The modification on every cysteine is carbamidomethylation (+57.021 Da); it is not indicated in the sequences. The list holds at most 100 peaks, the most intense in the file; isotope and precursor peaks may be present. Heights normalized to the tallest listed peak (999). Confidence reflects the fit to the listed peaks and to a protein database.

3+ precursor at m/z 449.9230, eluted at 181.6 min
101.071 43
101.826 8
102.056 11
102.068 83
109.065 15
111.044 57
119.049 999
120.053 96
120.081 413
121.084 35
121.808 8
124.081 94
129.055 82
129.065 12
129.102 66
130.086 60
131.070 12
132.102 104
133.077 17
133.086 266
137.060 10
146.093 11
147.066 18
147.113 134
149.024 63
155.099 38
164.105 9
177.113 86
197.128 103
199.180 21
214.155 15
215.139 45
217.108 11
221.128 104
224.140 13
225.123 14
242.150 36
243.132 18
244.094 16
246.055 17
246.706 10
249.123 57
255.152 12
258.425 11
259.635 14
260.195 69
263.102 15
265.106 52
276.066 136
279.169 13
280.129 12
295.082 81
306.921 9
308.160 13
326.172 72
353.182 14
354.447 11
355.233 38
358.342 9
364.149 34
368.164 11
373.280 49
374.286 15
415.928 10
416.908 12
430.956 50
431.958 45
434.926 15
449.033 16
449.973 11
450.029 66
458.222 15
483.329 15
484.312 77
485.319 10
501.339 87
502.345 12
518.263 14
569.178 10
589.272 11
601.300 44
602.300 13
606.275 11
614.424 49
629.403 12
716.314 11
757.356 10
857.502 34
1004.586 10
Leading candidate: ELTFDQLQLLK
Confidence: very high, 99%
Intensity explained: 31%
Backbone bonds with an ion: 9 of 10
Protein: Glycerophosphocholine phosphodiesterase GPCPD1 (GPCPD1, Q9NPB8)
Organism: Homo sapiens
Observed mass: 1346.747 Da
Order not shown by the fragments: E1-L2
Fragment annotation:
147.113  y1+
260.195  y2+
373.280  y3+
501.339  y4+
614.424  y5+
857.502  y7+
1004.586  y8+
243.132  b2+
606.275  b5+
129.102  y1-H2O+
130.086  y1-NH3+
483.329  y4-H2O+
484.312  y4-NH3+
225.123  b2-H2O+
326.172  b3-H2O+
716.314  b6-H2O+
102.056  a1+
215.139  a2+
355.233  LQL internal
364.149  TFD internal
101.071  imm Q
120.081  imm F
121.084  imm F isotope
374.286  y3+ isotope
485.319  y4-NH3+ isotope
502.345  y4+ isotope

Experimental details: Sample origin: Homo sapiens. Sample conditions: material: colorectal tissue, microdissected cells (FFPE); clinical group: adenoma. Protein cleavage by trypsin. The experiment used HCD for fragmentation.